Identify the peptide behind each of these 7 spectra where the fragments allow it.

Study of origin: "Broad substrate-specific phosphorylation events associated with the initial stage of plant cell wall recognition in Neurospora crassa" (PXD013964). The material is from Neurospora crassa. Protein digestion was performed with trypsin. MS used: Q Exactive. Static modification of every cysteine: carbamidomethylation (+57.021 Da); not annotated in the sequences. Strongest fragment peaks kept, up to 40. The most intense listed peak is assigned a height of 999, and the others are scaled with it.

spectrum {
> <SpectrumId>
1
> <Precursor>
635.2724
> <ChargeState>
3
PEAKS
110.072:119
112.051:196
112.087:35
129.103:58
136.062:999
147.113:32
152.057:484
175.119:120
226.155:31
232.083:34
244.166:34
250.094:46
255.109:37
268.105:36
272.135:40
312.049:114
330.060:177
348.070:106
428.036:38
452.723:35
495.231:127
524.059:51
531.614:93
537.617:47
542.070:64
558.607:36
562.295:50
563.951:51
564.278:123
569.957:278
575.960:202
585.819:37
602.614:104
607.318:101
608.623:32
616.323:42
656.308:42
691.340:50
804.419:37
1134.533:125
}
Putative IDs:
  DRGPS[Phospho]PSRS[Phospho]IESSNVR (weak)
  DRGPS[Phospho]PS[Phospho]RSIESSNVR (weak)
Same sequence; the site is what is uncertain.
Protein match: Exocyst complex component Sec3 (NCU09869, V5IM27)
Ions assigned (top candidate): y1 (175.119); y5 (562.295); y6 (691.340); y7 (804.419); y11^2 (656.308); b2 (272.135); y11-H3PO4^2 (607.318); b2-NH3 (255.109); b5-H3PO4 (495.231); precursor-H3PO4^3 (602.614); imm(R-NH3) (112.087)

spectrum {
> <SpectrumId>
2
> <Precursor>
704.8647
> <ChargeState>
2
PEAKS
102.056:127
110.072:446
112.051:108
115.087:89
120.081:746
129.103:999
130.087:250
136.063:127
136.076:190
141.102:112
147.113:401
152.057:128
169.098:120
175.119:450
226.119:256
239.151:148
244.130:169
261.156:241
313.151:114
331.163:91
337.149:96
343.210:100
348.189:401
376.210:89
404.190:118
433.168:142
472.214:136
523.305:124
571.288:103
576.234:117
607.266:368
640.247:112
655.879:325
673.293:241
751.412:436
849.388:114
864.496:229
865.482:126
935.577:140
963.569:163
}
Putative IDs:
  VRSPT[Phospho]LDLVSNK (strong)
  VRS[Phospho]PTLDLVSNK (very weak)
Same sequence; the site is what is uncertain.
Modified residues: phosphorylation on T5; Protein match: Serine/threonine-protein kinase ppk6 (NCU16646, U9W2X2)
Ions assigned (top candidate): y1 (147.113); y2 (261.156); y3 (348.189); b3 (343.210); b7 (849.388); y1-H2O (129.103); y1-NH3 (130.087); y2-NH3 (244.130); y3-NH3 (331.163); b2-NH3 (239.151); b5-H3PO4 (523.305); b7-H3PO4 (751.412); b7-H3PO4^2 (376.210); b8-H3PO4 (864.496); b9-H3PO4 (963.569); precursor-H3PO4^2 (655.879)

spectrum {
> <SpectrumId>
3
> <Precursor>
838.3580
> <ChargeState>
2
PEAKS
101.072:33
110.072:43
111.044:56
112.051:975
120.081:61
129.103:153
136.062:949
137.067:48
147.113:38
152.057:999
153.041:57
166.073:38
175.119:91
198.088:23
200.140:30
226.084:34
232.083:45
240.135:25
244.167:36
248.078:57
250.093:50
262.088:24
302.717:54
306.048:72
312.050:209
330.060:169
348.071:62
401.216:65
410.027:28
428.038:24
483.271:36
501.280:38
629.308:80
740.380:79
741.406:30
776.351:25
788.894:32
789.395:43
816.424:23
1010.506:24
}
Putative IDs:
  KLDEQQS[Phospho]VS[Phospho]PASAR (weak)
  KLDEQQSVS[Phospho]PAS[Phospho]AR (very weak)
Same sequence; the site is what is uncertain.
Ions assigned (top candidate): y1 (175.119); y5 (501.280); y5-H2O (483.271); imm(Q) (101.072)

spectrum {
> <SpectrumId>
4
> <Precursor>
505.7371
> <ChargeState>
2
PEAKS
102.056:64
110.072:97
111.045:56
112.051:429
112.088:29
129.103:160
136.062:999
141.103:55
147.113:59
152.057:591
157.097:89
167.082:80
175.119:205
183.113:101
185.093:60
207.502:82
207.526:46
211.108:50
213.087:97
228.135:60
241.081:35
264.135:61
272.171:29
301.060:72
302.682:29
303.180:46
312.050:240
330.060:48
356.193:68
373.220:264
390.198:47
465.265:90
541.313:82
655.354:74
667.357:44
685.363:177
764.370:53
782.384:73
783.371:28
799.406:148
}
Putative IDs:
  INGSS[Phospho]VPTR (moderate)
  INGS[Phospho]SVPTR (very weak)
Same sequence; the site is what is uncertain.
Protein match: Methylenetetrahydrofolate reductase 2 (NCU09545, Q7S2B6)
Ions assigned (top candidate): y1 (175.119); y3 (373.220); b2 (228.135); y3-NH3 (356.193); y5-H3PO4 (541.313); y7-H3PO4 (685.363); y8-H3PO4 (799.406); b2-NH3 (211.108); imm(R-NH3) (112.088)

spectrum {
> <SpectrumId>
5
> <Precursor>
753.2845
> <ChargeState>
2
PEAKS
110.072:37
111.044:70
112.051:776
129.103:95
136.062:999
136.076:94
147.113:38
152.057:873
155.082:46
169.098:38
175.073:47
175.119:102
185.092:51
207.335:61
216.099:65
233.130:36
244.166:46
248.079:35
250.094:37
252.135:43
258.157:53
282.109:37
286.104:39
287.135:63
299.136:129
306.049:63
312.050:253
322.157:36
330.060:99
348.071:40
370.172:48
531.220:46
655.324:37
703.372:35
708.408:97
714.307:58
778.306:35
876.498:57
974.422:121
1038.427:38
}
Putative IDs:
  TNT[Phospho]APYPEDDM[Oxidation]R (strong)
Modified residues: phosphorylation on T3 and oxidation on M11; Protein match: Chitin synthase regulator 3 (NCU02351, V5IML5)
Ions assigned: y1 (175.119); y2 (322.157); y6 (778.306); y8 (1038.427); b2 (216.099); y2-CH4SO (258.157); y6-CH4SO (714.307); y8-CH4SO (974.422); b3-H3PO4 (299.136); b4-H3PO4 (370.172); imm(Y) (136.076)

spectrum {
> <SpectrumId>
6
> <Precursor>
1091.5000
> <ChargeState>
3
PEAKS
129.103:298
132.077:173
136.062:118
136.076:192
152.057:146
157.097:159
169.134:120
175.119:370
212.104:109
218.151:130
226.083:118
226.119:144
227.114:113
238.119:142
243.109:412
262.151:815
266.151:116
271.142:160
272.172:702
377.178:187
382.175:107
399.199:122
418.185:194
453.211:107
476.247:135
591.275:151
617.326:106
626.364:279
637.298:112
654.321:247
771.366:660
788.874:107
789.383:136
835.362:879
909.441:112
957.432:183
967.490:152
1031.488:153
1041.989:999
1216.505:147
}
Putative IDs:
  GVNQPSAPSAPNLANASGEVVNS[Phospho]PVPM[Oxidation]DVDSR (moderate)
  GVNQPSAPSAPNLANAS[Phospho]GEVVNSPVPM[Oxidation]DVDSR (very weak)
Same sequence; the site is what is uncertain.
Protein match: NSDC (NCU02666, Q7SH63)
Ions assigned (top candidate): y1 (175.119); y2 (262.151); y3 (377.178); y4 (476.247); y5 (591.275); y7 (835.362); y7^2 (418.185); y9 (1031.488); b2 (157.097); b3 (271.142); b4 (399.199); b7 (654.321); b10 (909.441); y9-CH4SO (967.490); y14-H3PO4^2 (771.366); b4-NH3 (382.175); b7-NH3 (637.298); a2 (129.103); internal-PN (212.104); internal-QP (226.119); internal-NQ (243.109)

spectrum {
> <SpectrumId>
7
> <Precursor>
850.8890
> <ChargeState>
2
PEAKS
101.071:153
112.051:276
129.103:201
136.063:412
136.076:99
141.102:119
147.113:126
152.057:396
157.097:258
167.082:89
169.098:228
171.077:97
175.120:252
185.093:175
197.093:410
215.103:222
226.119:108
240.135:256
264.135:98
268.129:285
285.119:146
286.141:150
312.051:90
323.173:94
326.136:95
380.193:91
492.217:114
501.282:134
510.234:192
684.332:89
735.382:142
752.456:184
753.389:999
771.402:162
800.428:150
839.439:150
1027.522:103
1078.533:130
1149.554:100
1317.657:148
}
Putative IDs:
  [Acetyl]-ATAPAATQTAS[Phospho]NATFR (weak)
  [Acetyl]-ATAPAATQT[Phospho]ASNATFR (very weak)
  [Acetyl]-ATAPAATQTASNAT[Phospho]FR (very weak)
  [Acetyl]-ATAPAAT[Phospho]QTASNATFR (very weak)
Same sequence; the site is what is uncertain.
Protein match: T-complex protein 1 subunit delta (NCU02839, Q7RV38)
Ions assigned (top candidate): y1 (175.120); b2 (215.103); b3 (286.141); y10-H3PO4 (1078.533); y11-H3PO4 (1149.554); y13-H3PO4 (1317.657); b2-H2O (197.093); b3-H2O (268.129); internal-APA (240.135); imm(Q) (101.071)